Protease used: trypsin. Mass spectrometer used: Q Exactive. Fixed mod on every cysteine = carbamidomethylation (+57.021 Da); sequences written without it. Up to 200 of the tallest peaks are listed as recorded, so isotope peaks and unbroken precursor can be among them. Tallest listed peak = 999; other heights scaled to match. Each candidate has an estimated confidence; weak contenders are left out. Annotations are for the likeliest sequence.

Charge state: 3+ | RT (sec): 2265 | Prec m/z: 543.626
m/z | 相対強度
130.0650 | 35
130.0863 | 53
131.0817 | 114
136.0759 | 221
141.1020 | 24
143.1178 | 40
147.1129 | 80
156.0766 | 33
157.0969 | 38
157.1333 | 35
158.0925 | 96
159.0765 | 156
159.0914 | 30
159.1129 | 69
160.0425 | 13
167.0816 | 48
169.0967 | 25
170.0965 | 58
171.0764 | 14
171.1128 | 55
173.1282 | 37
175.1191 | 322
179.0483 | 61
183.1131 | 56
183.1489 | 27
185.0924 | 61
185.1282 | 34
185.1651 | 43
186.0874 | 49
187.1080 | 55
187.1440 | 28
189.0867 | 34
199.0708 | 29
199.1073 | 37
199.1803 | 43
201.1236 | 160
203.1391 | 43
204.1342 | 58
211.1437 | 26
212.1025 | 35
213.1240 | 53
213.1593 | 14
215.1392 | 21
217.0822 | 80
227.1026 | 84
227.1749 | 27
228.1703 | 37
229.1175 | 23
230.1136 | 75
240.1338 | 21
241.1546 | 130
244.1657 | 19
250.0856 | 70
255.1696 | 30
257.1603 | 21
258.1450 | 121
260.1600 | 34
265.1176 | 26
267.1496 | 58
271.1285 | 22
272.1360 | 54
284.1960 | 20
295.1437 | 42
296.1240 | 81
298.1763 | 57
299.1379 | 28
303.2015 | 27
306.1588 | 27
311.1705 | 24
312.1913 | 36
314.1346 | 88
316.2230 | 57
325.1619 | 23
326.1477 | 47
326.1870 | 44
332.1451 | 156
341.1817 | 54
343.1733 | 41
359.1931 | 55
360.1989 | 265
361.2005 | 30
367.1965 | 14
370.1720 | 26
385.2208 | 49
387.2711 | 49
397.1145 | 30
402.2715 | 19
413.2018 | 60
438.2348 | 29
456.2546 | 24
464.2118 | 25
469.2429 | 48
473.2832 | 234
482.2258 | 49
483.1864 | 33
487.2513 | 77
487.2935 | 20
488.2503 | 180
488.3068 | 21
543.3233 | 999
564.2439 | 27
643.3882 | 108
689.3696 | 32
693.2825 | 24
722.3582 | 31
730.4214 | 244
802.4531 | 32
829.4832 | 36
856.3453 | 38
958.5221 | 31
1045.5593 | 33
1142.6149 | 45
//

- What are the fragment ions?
  y1 = 175.1191 | y3 = 360.1989 | y4 = 473.2832 | y6 = 643.3882 | y7 = 730.4214 | y8 = 829.4832 | y10 = 1045.5593 | y11 = 1142.6149 | b2 = 159.0765 | b3 = 258.1450 | b4 = 359.1931 | b5 = 487.2513 | y1-NH3 = 158.0925 | y3-NH3 = 343.1733 | y4-NH3 = 456.2546 | b3-H2O = 240.1338 | b4-H2O = 341.1817 | b5-H2O = 469.2429 | a2 = 131.0817 | int(VAL) = 284.1960 | int(PSE-H2O) = 296.1240 | int(PSE) = 314.1346 | int(PSEV) = 413.2018 | y3 M+1 = 361.2005

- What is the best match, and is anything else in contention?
  SAVTQPSEVSVALGQR
Match probability: 99%

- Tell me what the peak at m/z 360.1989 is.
  Assignment for m/z 360.1989: y3, i.e. the last 3 residues (GQR), charge 1+.

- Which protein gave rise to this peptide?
  Immmunoglobulin lambda light chain variable region (IGL, A0A0A1E4U0), residues 21 to 36.

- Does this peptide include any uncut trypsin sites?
  Zero missed sites.